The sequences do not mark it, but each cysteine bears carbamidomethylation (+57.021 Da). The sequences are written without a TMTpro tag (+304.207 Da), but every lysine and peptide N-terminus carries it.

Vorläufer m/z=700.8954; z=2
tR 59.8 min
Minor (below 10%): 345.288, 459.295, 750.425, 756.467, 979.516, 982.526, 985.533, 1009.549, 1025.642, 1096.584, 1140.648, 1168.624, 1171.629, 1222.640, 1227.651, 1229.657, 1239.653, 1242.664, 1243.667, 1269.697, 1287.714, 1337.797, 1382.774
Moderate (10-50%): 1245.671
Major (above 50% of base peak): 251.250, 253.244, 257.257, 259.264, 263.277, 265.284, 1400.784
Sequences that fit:
1) SSKNDEL	90%
PTMs: only the fixed ones; Chemical formula: C47[13C]14H103N11[15N]4O21; Theoretical neutral mass: 1399.7804 Da; Share of listed intensity explained: 16%
Labelled peaks: 1009.549: y6 | 1025.642: b4 | 1140.648: b5 +D | 1269.697: b6 +E | 1400.784: parent

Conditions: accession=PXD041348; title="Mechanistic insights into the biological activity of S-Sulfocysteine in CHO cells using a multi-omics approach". Sampled organism(s): Cricetulus griseus. Cell pellets lysed in RIPA, reduced/alkylated, on-bead trypsin digestion (KingFisher), TMTpro 16plex labeling, mixed, high-pH reversed-phase fractionation; nanoLC on Aurora C18 column with timsTOF Pro in DDA-PASEF positive mode. Enzyme: trypsin. Instrument: timsTOF Pro.